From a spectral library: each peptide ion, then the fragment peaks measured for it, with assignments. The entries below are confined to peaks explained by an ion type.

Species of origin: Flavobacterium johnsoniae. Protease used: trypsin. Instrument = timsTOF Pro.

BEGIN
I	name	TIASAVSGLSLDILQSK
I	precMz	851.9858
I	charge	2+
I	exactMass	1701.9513
Peak, m/z, Abund, Ion
1, 1259.722, 32, y12
2, 1160.654, 100, y11
3, 1143.630, 9, y11-17
4, 1073.623, 17, y10
5, 903.515, 37, y8
6, 887.472, 5, b10
7, 800.450, 16, b9
8, 782.443, 10, b9-18
9, 703.385, 12, y6
10, 669.348, 5, b8-18
11, 630.341, 11, b7
12, 612.340, 7, b7-18
13, 588.368, 30, y5
14, 525.306, 16, b6-18
15, 475.287, 16, y4
16, 444.238, 22, b5
17, 426.237, 20, b5-18
18, 373.214, 11, b4
19, 355.197, 22, b4-18
20, 258.143, 9, int SAV
END
Match probability: 99%

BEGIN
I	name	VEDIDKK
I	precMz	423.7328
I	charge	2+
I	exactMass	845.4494
Peak, m/z, Abund, Ion
1, 747.390, 88, y6
2, 729.367, 19, y6-18
3, 700.358, 3, b6
4, 618.348, 100, y5
5, 601.317, 3, y5-17
6, 503.318, 14, y4
7, 473.185, 4, int EDID
8, 390.236, 16, y3
9, 372.224, 3, y3-18
10, 358.160, 5, int EDI
11, 344.143, 4, b3
12, 275.208, 14, y2
13, 229.118, 4, b2
END
Match probability: 99%

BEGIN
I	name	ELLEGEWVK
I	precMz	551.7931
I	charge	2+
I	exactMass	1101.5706
Peak, m/z, Abund, Ion
1, 860.451, 77, y7
2, 857.396, 2, b7
3, 747.368, 100, y6
4, 729.356, 17, y6-18
5, 618.326, 97, y5
6, 600.316, 3, y5-18
7, 561.311, 11, y4
8, 543.298, 3, y4-18
9, 502.193, 6, int EGEW
10, 432.263, 16, y3
11, 373.151, 8, int GEW
12, 365.185, 2, y6-18^2+
13, 338.209, 4, b3-18
14, 246.180, 4, y2
15, 243.134, 12, b2
16, 215.139, 11, a2
END
Match probability: 99%

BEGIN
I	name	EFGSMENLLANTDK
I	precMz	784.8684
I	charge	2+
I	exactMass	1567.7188
Peak, m/z, Abund, Ion
1, 1568.724, 86, precursor
2, 1292.617, 27, y12
3, 1235.605, 13, y11
4, 1148.559, 36, y10
5, 1017.523, 63, y9
6, 999.521, 16, y9-18
7, 890.372, 35, b8-18
8, 888.482, 93, y8
9, 871.456, 12, y8-17
10, 777.284, 11, b7-18
11, 774.439, 24, y7
12, 663.247, 20, b6-18
13, 661.351, 72, y6
14, 646.823, 12, y12^2+
15, 638.294, 14, y12-17^2+
16, 565.785, 9, y10-18^2+
17, 548.267, 100, y5
18, 534.199, 15, b5-18
19, 477.230, 57, y4
20, 363.187, 21, y3
21, 348.120, 9, int SME
22, 259.105, 21, b2-18
23, 249.127, 31, a2
END
Match probability: 99%